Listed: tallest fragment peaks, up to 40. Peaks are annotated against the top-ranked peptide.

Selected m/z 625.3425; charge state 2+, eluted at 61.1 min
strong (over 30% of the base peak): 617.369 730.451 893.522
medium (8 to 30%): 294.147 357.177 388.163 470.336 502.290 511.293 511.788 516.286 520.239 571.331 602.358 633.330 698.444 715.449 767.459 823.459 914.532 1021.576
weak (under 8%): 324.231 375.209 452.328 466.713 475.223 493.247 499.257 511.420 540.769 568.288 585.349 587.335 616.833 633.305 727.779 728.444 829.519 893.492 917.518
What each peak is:
294.15 → y2 +KM[Oxidation]
617.37 → y5 +PLI
730.45 → y6 +L
893.52 → y7 +Y
1021.58 → y8 +Q
511.29 → y8(2+)
357.18 → b3 +DIQ
520.24 → b4 +Y
633.33 → b5 +L
829.52 → y7-64
616.83 → parent-17(2+)
324.23 → internal LPL
Interpretation: DIQYLPLIKM[Oxidation]
Confidence: 0.90
Other possibilities: n/a
Mods: oxidation on M10; Formula: C58H96N12O16S; Theoretical neutral mass: 1248.6788 Da; Mass error: -6.7 ppm; Share of listed intensity explained: 55%; Cleavages seen: 5 of 9; Source protein: Fibrinogen alpha chain (FGA, P02672); Position in protein: 220-229; Observed mass: 1248.670 Da

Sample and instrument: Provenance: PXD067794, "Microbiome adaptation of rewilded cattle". The sample originates from Bos taurus. The sample: material: feces; setting: rewilded free-ranging herd, forest and coastal foraging; extract: microbial cell protein, in-gel tryptic digest. Digested with trypsin. Measured on timsTOF Pro.